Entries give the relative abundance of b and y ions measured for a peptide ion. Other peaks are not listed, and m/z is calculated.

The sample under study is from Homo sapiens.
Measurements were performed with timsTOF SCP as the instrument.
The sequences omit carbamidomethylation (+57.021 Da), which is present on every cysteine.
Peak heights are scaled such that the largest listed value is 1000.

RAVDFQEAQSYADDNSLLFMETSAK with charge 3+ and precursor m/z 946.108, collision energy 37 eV
305.182 | 509 y3
327.214 | 737 b3
406.230 | 371 y4
423.709 | 509 b7^2
523.257 | 634 b9^2
566.773 | 749 b10^2
648.304 | 880 b11^2
666.313 | 314 y6
683.823 | 1000 b12^2
717.368 | 852 b6
735.843 | 326 y13^2
798.850 | 434 b14^2
813.381 | 343 y7
846.410 | 286 b7
917.448 | 754 b8
926.465 | 229 y8
1039.549 | 149 y9
1132.538 | 303 b10
1216.047 | 646 b21^2
1541.715 | 440 y14

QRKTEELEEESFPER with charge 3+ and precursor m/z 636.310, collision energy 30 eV
386.701 | 634 b6^2
401.214 | 537 y3
413.262 | 522 b3
443.243 | 1000 b7^2
507.764 | 560 b8^2
548.283 | 418 y4
572.286 | 1000 b9^2
635.315 | 716 y5
636.807 | 873 b10^2
643.352 | 448 b5
680.323 | 724 b11^2
753.857 | 634 b12^2
764.357 | 515 y6
885.479 | 642 b7
893.400 | 478 y7
1014.521 | 388 b8
1022.443 | 269 y8
1135.527 | 433 y9

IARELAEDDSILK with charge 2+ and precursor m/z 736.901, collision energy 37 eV
260.197 | 589 y2
460.313 | 1000 y4
575.340 | 630 y5
583.356 | 838 b5
654.393 | 382 b6
690.367 | 324 y6
783.436 | 457 b7
819.409 | 503 y7
890.447 | 312 y8
898.463 | 422 b8
1013.490 | 376 b9
1100.522 | 52 b10
1213.606 | 301 b11
1326.690 | 225 b12

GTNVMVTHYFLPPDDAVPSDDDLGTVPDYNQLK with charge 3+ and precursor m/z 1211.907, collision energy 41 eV
680.840 | 708 b12^2
703.344 | 417 b7
729.366 | 565 b13^2
844.393 | 447 b15^2
877.441 | 447 y7
879.911 | 381 b16^2
888.918 | 762 y16^2
929.446 | 1000 b17^2
973.971 | 476 y18^2
976.510 | 268 y8
1031.484 | 655 y19^2
1079.001 | 696 b20^2
1134.579 | 369 y10
1137.524 | 303 y21^2
1150.535 | 375 b10
1186.050 | 571 y22^2
1247.663 | 322 y11
1263.619 | 375 b11
1427.666 | 524 b27^2
1623.732 | 405 b30^2